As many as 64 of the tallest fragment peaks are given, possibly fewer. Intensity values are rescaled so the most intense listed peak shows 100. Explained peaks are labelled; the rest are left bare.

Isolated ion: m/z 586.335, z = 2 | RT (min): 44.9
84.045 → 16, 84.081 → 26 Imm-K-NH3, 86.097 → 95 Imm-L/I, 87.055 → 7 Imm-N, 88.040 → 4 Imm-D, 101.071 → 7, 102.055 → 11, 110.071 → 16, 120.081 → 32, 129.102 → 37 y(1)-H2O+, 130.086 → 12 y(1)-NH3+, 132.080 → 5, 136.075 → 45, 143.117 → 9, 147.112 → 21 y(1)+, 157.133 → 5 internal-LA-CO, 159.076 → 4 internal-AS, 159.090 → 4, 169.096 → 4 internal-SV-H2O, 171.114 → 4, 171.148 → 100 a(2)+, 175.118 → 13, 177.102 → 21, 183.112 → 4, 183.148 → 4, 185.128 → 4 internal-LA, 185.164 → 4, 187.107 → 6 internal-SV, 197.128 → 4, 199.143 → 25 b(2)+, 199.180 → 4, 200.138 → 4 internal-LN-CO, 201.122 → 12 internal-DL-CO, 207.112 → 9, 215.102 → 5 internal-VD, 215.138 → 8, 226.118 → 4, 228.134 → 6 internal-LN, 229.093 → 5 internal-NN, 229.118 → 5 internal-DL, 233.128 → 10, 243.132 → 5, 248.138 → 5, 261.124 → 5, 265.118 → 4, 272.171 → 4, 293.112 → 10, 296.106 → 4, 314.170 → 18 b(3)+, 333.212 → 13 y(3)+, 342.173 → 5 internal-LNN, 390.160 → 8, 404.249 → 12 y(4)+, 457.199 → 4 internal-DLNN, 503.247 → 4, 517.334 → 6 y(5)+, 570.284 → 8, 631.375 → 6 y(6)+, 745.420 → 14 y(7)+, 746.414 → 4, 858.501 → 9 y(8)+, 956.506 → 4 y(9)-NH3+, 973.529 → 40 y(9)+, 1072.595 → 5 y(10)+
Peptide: VVDLNNLASVK - 90%
Modifications: none; Theoretical neutral mass: 1170.6608 Da; Species: Phaeodactylum tricornutum

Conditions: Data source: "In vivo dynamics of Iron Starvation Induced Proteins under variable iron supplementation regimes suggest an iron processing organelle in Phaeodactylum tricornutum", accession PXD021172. The origin of the sample is Phaeodactylum tricornutum. The peptides result from digestion with trypsin. Data acquired on Q Exactive Plus.